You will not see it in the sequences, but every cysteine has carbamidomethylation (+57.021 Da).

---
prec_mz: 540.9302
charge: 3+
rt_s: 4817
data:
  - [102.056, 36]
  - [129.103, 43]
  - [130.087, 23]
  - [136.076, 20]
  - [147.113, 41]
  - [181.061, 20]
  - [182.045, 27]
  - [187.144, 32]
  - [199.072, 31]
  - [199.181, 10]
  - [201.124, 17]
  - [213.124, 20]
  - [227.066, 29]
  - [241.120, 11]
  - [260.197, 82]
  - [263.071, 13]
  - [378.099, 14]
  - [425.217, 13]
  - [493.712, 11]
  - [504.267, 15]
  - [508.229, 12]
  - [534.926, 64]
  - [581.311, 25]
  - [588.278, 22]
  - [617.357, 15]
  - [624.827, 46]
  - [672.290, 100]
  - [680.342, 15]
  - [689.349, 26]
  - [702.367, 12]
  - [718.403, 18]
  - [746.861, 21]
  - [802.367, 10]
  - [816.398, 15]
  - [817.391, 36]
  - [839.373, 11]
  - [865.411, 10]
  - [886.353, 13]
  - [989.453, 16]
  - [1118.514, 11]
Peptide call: QDESSRAETLEDLK
Reliability: near certain
Calculated monoisotopic mass: 1619.7639 Da
Error: +3.0 ppm
Intensity explained: 62%
From protein: Dynamin-binding protein (DNMBP, Q6XZF7)
Location: 723-736
Precursor neutral mass: 1619.769 Da
Ion assignments: 672.290: b12-H2O 2+, 260.197: y2, 534.926: precursor-H2O 3+, 624.827: y11 2+, 129.103: y1-H2O, 147.113: y1, 102.056: immonium E, 227.066: b2-NH3, 689.349: y12 2+, 581.311: y10 2+, 130.087: y1-NH3, 746.861: y13 2+, 718.403: y6, 680.342: y12-H2O 2+, 617.357: y5, 504.267: y4, 886.353: b8-NH3, 493.712: b9-H2O 2+

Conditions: The sample was sourced from Homo sapiens. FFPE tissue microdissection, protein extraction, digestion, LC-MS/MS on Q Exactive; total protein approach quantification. Digestion was done with trypsin. Fragmentation type: HCD.